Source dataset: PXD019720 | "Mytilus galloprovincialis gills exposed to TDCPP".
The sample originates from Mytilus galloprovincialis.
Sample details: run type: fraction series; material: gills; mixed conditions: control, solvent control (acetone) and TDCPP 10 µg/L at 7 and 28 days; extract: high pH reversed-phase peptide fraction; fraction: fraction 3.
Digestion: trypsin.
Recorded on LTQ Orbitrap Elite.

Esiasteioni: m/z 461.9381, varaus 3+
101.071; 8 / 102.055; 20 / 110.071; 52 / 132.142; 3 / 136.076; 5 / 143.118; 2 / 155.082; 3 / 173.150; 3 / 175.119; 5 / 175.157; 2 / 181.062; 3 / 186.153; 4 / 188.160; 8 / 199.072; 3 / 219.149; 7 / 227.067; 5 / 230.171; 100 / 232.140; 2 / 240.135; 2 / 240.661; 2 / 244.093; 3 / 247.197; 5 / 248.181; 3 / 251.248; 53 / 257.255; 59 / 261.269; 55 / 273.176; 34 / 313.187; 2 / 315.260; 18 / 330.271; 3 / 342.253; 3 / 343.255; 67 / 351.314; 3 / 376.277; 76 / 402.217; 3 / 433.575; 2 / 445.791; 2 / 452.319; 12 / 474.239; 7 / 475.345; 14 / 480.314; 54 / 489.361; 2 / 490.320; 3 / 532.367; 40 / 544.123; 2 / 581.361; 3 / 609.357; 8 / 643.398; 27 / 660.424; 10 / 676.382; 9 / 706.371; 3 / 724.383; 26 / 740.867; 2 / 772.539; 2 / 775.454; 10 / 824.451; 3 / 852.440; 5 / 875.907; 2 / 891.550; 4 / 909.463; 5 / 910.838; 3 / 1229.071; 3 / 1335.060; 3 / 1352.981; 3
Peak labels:
101.071: imm. Q
102.055: imm. E
110.071: imm. H
230.171: tag ion
240.661: b2^2
244.093: int(DQ)
315.260: a1
343.255: b1
376.277: y1
452.319: a2
475.345: y2
480.314: b2
532.367: y3
581.361: a3
609.357: b3
643.398: y4-17
660.424: y4
706.371: b4-18
724.383: b4
775.454: y5
824.451: a5
852.440: b5
909.463: b6
Peptide candidates: {"(tmt)-LHEDQGVK(tmt)": "high, 99%"}
PTMs: a TMT 6/10/11-plex tag on the N-terminus and a TMT 6/10/11-plex tag on K8 | Formula: C55[13C]8H104N14[15N]2O18 | Bonds covered: 7 of 7 | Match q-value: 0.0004 | Species: Mytilus galloprovincialis | Measured neutral mass: 1382.792 Da | Order not fixed by the main ion series: none